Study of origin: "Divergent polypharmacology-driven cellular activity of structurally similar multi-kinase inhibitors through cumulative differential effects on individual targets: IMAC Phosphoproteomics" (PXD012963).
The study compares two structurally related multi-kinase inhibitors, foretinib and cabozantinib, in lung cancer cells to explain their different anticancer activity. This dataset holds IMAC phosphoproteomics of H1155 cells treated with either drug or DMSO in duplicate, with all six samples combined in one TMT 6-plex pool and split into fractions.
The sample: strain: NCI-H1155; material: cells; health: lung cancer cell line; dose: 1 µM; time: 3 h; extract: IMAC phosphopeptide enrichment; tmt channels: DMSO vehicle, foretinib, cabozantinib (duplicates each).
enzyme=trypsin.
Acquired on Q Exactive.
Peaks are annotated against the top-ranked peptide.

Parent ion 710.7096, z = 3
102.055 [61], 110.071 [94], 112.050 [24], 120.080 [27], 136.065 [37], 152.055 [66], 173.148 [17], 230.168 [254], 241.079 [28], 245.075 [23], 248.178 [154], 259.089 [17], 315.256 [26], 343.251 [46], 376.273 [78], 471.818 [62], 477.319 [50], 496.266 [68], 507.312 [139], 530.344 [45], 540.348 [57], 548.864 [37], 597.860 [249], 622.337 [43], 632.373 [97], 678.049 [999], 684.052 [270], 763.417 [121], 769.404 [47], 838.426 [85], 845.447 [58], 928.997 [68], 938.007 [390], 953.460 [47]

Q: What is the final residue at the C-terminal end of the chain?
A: K, lysine.

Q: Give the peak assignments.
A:
- y1 +K[TMT6plex], 376.27
- y2 +M, 507.31
- y3 +D, 622.34
- y4 +F, 769.40
- b1 +[TMT6plex]-I, 343.25
- b4++ +LK[TMT6plex]E, 471.82
- b5++ +H, 540.35
- b6++ +D, 597.86
- y5-H3PO4, 838.43
- y10-H3PO4++, 845.45
- b7-H3PO4++, 632.37
- b9-H3PO4++, 763.42
- a1, 315.26
- p-H3PO4+++, 678.05
- imm(E), 102.06
- imm(H), 110.07
- imm(F), 120.08
- intact tag, 230.17

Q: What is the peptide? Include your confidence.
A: [TMT6plex]-ILK[TMT6plex]EHDS[Phospho]FDMK[TMT6plex] (confidence 99%)